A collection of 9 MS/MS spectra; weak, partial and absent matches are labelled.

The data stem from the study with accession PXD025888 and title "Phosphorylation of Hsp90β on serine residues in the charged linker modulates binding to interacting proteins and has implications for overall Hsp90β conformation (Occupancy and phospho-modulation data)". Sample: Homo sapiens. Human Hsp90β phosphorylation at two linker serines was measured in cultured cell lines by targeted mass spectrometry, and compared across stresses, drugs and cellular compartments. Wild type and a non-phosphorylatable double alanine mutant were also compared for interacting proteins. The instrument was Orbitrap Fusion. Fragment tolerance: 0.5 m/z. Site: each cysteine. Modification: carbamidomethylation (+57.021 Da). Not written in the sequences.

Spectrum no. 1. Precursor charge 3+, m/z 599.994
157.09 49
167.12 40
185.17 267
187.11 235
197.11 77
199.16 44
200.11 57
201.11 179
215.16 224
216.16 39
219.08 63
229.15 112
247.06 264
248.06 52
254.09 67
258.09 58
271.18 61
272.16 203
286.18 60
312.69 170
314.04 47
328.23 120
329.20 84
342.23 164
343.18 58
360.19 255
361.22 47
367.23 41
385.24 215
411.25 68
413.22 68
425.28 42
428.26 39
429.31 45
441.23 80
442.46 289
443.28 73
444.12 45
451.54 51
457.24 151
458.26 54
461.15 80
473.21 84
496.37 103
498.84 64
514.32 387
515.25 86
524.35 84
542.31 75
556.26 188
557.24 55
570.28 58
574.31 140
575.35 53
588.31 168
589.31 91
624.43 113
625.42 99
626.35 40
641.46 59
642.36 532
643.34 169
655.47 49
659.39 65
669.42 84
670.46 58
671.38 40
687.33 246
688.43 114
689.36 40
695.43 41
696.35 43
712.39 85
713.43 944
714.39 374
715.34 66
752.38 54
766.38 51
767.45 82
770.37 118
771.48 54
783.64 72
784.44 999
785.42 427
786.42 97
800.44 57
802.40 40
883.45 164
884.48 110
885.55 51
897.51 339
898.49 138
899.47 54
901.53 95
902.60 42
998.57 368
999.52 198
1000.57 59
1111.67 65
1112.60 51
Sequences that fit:
* MDILDVLTLAAQELSR[Label:13C(6)15N(4)], 99%
Theoretical neutral mass: 1796.9582 Da
Order not fixed by the main ion series: M1-D2
Peak labels: 167.12 = y1-H2O, 185.17 = y1, 219.08 = a2, 229.15 = b2-H2O, 247.06 = b2, 272.16 = y2, 342.23 = b3-H2O, 360.19 = b3, 361.22 = b3 13C, 367.23 = y3-H2O, 385.24 = y3, 442.46 = b8-H2O++, 473.21 = b4, 496.37 = y4-H2O, 514.32 = y4, 515.25 = y4 13C, 556.26 = y10++, 588.31 = b5, 624.43 = y5-H2O, 642.36 = y5, 643.34 = y5 13C, 669.42 = b6-H2O, 687.33 = b6, 688.43 = b6 13C, 695.43 = y6-H2O, 696.35 = y6-NH3, 713.43 = y6, 714.39 = y6 13C, 766.38 = y7-H2O, 767.45 = y7-NH3 or y14-H2O++, 784.44 = y7, 785.42 = y7 13C, 800.44 = b7, 883.45 = b8-H2O, 884.48 = b8-H2O 13C, 897.51 = y8, 898.49 = y8 13C, 901.53 = b8, 902.60 = b8 13C, 998.57 = y9, 999.52 = y9 13C, 1111.67 = y10, 1112.60 = y10 13C

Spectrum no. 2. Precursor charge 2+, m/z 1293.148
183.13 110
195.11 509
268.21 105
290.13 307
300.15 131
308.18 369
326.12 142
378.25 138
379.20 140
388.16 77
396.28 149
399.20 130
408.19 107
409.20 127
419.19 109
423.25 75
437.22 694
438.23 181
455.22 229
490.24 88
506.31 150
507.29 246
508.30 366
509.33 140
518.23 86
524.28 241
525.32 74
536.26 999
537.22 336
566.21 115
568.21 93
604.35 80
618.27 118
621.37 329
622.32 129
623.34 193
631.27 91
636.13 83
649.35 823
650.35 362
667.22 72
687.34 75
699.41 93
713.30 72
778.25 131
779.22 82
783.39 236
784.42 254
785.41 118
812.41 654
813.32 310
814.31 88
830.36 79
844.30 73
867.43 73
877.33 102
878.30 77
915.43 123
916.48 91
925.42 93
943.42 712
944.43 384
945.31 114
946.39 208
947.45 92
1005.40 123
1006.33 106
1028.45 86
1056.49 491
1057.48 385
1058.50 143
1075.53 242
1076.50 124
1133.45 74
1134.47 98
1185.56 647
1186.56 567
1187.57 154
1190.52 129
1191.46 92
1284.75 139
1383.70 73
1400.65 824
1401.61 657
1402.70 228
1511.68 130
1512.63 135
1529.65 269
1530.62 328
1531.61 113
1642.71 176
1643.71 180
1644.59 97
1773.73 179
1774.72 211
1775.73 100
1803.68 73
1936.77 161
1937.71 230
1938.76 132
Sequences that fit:
* HGLEVIYMIEPIDEYCVQQLK[Label:13C(6)15N(2)], 99%
Theoretical neutral mass: 2584.2797 Da
Order not fixed by the main ion series: H1-G2, P11-I12, L20-K21
Peak labels: 195.11 = b2, 268.21 = y2, 290.13 = b3-H2O, 308.18 = b3, 378.25 = y3-H2O, 379.20 = y3-NH3, 396.28 = y3, 409.20 = a4, 419.19 = b4-H2O, 437.22 = b4, 438.23 = b4 13C, 506.31 = y4-H2O, 507.29 = y4-NH3, 508.30 = a5, 518.23 = b5-H2O, 524.28 = y4, 525.32 = y4 13C, 536.26 = b5, 537.22 = b5 13C, 621.37 = a6, 623.34 = y5, 631.27 = b6-H2O, 649.35 = b6, 650.35 = b6 13C, 783.39 = y6, 784.42 = a7, 812.41 = b7, 813.32 = b7 13C, 915.43 = a8, 925.42 = b8-H2O, 943.42 = b8, 944.43 = b8 13C, 946.39 = y7, 947.45 = y7 13C, 1028.45 = a9, 1056.49 = b9, 1057.48 = b9 13C, 1075.53 = y8, 1076.50 = y8 13C, 1185.56 = b10, 1186.56 = b10 13C, 1190.52 = y9, 1191.46 = y9 13C, 1383.70 = y11-NH3, 1400.65 = y11, 1401.61 = y11 13C, 1511.68 = y12-H2O, 1529.65 = y12, 1642.71 = y13, 1643.71 = y13 13C, 1773.73 = y14, 1774.72 = y14 13C, 1936.77 = y15, 1937.71 = y15 13C

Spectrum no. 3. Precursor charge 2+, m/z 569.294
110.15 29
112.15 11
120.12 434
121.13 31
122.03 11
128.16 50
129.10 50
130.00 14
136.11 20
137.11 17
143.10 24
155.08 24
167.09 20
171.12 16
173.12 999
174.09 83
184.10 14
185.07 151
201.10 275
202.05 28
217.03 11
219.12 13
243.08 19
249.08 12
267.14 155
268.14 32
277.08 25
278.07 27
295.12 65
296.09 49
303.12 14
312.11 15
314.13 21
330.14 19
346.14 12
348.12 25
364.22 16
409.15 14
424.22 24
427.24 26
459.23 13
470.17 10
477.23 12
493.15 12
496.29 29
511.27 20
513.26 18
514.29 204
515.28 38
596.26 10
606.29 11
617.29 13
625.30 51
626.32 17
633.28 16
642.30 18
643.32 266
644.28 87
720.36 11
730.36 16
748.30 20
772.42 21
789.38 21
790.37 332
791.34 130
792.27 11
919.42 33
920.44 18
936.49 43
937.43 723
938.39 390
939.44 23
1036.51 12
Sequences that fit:
* TVFFESLER[Label:13C(6)15N(4)], 99%
Theoretical neutral mass: 1136.5741 Da
Order not fixed by the main ion series: T1-V2
Peak labels: 120.12 = imm. F, 173.12 = a2, 185.07 = y1, 201.10 = b2, 314.13 = y2, 348.12 = b3, 427.24 = y3, 496.29 = y4-H2O, 514.29 = y4, 515.28 = y4 13C, 625.30 = y5-H2O, 643.32 = y5, 644.28 = y5 13C, 772.42 = y6-H2O, 790.37 = y6, 791.34 = y6 13C, 919.42 = y7-H2O, 937.43 = y7, 938.39 = y7 13C

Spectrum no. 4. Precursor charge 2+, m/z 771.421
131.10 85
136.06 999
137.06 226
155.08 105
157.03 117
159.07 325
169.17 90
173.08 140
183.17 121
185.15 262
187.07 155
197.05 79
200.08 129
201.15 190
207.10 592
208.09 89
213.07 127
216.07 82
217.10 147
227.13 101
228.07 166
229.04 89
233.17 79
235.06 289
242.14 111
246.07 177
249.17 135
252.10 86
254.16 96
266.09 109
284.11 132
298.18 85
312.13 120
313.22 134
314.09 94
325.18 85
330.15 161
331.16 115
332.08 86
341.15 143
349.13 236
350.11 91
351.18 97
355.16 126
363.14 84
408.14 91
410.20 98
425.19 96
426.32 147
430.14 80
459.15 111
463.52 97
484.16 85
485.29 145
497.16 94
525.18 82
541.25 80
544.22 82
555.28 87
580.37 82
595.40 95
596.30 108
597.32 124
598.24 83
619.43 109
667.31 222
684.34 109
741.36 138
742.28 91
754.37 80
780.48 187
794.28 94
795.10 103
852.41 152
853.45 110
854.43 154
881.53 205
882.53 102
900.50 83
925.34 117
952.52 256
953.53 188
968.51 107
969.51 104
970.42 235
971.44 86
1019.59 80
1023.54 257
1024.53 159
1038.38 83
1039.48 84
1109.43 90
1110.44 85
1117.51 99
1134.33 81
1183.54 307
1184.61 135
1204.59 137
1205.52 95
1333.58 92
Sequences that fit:
* SASLCAATLAAVLQR[Label:13C(6)15N(4)], 99%
Theoretical neutral mass: 1540.8271 Da
Order not fixed by the main ion series: S1-A2
Peak labels: 131.10 = a2, 159.07 = b2, 185.15 = y1, 228.07 = b3-H2O, 246.07 = b3, 313.22 = y2, 341.15 = b4-H2O, 426.32 = y3, 525.18 = y4, 596.30 = y5, 667.31 = y6, 780.48 = y7, 881.53 = y8, 882.53 = y8 13C, 952.52 = y9, 953.53 = y9 13C, 1023.54 = y10, 1024.53 = y10 13C, 1183.54 = y11, 1184.61 = y11 13C

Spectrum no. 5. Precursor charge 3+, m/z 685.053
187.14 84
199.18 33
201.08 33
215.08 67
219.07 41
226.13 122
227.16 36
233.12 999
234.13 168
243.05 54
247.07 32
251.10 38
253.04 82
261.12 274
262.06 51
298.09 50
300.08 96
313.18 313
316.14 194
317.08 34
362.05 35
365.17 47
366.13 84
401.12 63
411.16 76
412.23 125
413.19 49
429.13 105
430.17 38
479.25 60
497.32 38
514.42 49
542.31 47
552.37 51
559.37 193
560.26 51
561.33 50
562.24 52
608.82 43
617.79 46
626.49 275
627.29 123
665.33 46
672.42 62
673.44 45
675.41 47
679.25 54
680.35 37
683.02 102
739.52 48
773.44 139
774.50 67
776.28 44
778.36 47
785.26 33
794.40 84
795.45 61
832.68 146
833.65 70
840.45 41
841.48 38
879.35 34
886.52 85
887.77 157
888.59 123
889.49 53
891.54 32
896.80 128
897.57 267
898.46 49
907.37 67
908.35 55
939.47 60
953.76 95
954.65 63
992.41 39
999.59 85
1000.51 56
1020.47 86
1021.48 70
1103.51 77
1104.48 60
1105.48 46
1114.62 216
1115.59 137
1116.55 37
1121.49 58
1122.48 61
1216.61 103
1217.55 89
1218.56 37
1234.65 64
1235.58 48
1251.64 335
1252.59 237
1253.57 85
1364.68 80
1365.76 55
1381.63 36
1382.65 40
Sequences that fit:
* FLEGELIHDLLTIFVSAK[Label:13C(6)15N(2)], 99%
Theoretical neutral mass: 2052.1387 Da
Order not fixed by the main ion series: G4-L6, A17-K18
Peak labels: 226.13 = y2, 233.12 = a2, 261.12 = b2, 313.18 = y3, 412.23 = y4, 413.19 = y4 13C, 429.13 = b4-H2O, 430.17 = b4-H2O 13C, 542.31 = y5-NH3, 559.37 = y5, 560.26 = y5 13C, 626.49 = y11++, 672.42 = y6, 683.02 = y12++, 773.44 = y7, 774.50 = y7 13C, 832.68 = y15++, 886.52 = y8, 896.80 = y16++, 939.47 = b8, 953.76 = y17++, 999.59 = y9, 1000.51 = y9 13C, 1114.62 = y10, 1115.59 = y10 13C, 1251.64 = y11, 1252.59 = y11 13C, 1364.68 = y12, 1365.76 = y12 13C, 1381.63 = b12

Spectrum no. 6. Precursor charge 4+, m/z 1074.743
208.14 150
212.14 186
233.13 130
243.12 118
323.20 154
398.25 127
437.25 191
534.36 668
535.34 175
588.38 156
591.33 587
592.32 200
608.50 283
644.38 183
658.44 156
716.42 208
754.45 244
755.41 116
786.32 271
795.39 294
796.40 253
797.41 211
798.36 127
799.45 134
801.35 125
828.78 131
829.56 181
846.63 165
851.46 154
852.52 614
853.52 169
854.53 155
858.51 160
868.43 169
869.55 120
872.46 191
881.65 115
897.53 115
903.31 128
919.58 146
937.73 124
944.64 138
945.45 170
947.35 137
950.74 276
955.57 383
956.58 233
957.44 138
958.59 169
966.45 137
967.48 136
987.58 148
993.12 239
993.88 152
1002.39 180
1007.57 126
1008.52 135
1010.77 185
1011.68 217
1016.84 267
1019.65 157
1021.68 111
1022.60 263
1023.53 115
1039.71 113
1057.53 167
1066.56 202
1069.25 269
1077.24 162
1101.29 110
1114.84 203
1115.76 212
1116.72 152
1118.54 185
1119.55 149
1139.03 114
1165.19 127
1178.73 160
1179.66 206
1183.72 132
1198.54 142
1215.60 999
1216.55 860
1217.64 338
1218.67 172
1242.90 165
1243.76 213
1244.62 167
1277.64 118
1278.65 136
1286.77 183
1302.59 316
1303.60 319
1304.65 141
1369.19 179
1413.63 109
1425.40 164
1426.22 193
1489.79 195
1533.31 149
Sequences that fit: no reliable match

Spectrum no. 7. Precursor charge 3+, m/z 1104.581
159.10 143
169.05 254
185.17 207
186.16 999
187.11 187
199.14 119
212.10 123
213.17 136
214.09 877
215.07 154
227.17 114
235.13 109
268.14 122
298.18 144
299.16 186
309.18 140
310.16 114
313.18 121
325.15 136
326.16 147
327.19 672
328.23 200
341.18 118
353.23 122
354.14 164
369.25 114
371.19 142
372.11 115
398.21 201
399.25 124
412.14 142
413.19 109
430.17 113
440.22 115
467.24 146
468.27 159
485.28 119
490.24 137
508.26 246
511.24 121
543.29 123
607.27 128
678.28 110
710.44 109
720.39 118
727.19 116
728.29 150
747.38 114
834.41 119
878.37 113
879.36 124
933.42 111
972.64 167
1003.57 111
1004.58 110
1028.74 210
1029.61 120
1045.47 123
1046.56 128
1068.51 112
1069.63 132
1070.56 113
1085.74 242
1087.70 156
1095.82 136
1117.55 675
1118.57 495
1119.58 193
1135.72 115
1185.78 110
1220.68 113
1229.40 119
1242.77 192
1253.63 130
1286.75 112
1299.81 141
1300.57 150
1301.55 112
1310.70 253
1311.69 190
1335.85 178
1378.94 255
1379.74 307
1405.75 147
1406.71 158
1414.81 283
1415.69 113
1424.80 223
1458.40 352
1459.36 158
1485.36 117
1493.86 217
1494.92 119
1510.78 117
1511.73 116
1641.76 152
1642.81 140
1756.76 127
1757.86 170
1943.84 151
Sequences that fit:
* NVLASASADNTVILWDMSLGK[Label:13C(6)15N(2)]PAASLAVHTDK[Label:13C(6)15N(2)], 99%
Theoretical neutral mass: 3310.7202 Da
Order not fixed by the main ion series: N1-V2, S7-A8, D9-I13, L14-W15, S18-L19, P22-A24, S25-L26, T30-K32
Peak labels: 159.10 = imm. W, 186.16 = a2 or y3++, 214.09 = b2, 299.16 = a3, 309.18 = b3-H2O, 327.19 = b3, 354.14 = y3-NH3, 371.19 = y3, 398.21 = b4, 467.24 = b5-H2O, 485.28 = b5, 490.24 = y4-H2O, 508.26 = y4, 607.27 = y5, 678.28 = y6, 878.37 = y8, 1028.74 = y19++, 1117.55 = y11, 1118.57 = y11 13C, 1253.63 = y12, 1299.81 = y24++, 1310.70 = y13, 1311.69 = y13 13C, 1378.94 = y26++, 1510.78 = y15, 1511.73 = y15 13C, 1641.76 = y16, 1642.81 = y16 13C, 1756.76 = y17, 1757.86 = y17 13C

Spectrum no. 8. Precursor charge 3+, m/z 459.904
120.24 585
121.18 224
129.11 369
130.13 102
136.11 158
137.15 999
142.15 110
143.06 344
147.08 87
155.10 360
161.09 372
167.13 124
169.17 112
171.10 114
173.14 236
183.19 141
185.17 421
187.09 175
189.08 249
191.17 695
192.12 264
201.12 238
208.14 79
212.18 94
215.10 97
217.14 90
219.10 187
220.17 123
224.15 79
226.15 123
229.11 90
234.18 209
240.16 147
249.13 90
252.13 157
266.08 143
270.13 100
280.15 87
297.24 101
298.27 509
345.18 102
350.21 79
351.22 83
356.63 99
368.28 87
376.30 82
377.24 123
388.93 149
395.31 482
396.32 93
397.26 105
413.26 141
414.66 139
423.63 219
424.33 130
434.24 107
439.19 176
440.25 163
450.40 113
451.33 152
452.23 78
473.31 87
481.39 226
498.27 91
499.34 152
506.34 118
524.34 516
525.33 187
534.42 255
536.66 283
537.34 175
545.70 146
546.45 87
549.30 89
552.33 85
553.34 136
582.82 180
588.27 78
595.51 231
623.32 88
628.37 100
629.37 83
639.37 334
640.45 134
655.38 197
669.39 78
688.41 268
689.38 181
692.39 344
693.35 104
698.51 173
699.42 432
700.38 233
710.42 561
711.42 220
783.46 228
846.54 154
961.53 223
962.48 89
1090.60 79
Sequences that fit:
* STVEDK[Label:13C(6)15N(2)]ADEPIR[Label:13C(6)15N(4)], 99%
Theoretical neutral mass: 1376.6902 Da
Order not fixed by the main ion series: S1-T2
Peak labels: 161.09 = a2, 167.13 = y1-H2O, 171.10 = b2-H2O, 185.17 = y1, 189.08 = b2, 270.13 = b3-H2O, 298.27 = y2, 377.24 = y3-H2O, 395.31 = y3, 396.32 = y3 13C, 481.39 = y8++, 506.34 = y4-H2O, 524.34 = y4, 525.33 = y4 13C, 588.27 = b11-H2O++, 595.51 = y10++, 639.37 = y5, 640.45 = y5 13C, 710.42 = y6, 711.42 = y6 13C, 846.54 = y7, 961.53 = y8, 962.48 = y8 13C, 1090.60 = y9

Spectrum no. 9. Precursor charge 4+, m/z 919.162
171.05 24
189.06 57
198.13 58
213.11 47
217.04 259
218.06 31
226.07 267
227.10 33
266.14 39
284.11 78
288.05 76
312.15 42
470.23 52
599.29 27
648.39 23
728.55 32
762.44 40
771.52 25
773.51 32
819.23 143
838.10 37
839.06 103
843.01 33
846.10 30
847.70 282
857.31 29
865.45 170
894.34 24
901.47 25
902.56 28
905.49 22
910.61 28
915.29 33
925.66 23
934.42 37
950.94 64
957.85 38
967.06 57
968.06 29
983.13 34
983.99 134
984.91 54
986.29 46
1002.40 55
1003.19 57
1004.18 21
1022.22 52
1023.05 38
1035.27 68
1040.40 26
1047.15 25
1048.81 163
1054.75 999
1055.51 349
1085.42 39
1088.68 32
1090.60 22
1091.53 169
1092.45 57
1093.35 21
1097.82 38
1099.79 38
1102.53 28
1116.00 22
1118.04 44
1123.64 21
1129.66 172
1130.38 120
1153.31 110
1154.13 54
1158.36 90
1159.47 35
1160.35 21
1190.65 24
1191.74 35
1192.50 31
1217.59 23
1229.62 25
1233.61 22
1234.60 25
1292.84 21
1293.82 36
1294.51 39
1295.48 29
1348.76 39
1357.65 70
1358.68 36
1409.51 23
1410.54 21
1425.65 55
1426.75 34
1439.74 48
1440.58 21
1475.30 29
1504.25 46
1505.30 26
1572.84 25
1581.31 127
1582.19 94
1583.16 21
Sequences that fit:
* TDAPQPDVK[Label:13C(6)15N(2)]EEEEEK[Label:13C(6)15N(2)]EEEK[Label:13C(6)15N(2)]DK[Label:13C(6)15N(2)]GDEEEEGEEK[Label:13C(6)15N(2)], 99%
Theoretical neutral mass: 3672.6207 Da
Order not fixed by the main ion series: T1-D2, P4-Q5, P6-D7, E12-K15, E17-K19, G22-D23, G28-E29, E30-K31
Peak labels: 189.06 = a2, 217.04 = b2, 266.14 = y2-H2O, 284.11 = y2, 288.05 = b3, 470.23 = y4, 599.29 = y5, 819.23 = y20+++, 857.31 = y7, 902.56 = y15++, 967.06 = y16++, 983.99 = y24+++, 986.29 = y8, 1048.81 = y26-H2O+++ or y26-NH3+++, 1054.75 = y26+++, 1129.66 = y28+++, 1153.31 = y29+++, 1158.36 = y10, 1159.47 = y10 13C, 1294.51 = y11, 1295.48 = y11 13C, 1357.65 = y22++, 1409.51 = y12, 1410.54 = y12 13C, 1425.65 = y23++, 1475.30 = y24++, 1581.31 = y26++